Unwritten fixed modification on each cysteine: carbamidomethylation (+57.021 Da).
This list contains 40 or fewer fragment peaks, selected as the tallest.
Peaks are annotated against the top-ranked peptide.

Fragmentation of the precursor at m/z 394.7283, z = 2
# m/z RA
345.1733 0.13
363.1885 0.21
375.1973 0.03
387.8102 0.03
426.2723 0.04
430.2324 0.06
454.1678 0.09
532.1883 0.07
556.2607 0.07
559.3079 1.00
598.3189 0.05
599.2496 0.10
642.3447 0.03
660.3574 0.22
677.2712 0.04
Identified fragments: 363.1885 (y3), 559.3079 (y5), 660.3574 (y6), 426.2723 (b4), 642.3447 (b6), 345.1733 (y3-H2O)
Hits:
* KTPVSEK (prob. 0.98)
Precursor error: -2.4 ppm
Intensity explained: 75%
Observed mass: 787.442 Da

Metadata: The sample originates from Rattus norvegicus. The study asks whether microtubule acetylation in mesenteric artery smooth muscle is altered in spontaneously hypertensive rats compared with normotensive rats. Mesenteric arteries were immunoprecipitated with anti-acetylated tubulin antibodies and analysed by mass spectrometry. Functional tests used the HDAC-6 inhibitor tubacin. The sample: material: mesenteric artery; extract: anti-acetylated tubulin immunoprecipitation, trypsin and Glu-C digest. Proteins were proteolysed with trypsin. The peptides were measured on timsTOF Pro. Multiply charged fragments may be listed at their singly charged m/z, since the data were charge-deconvoluted.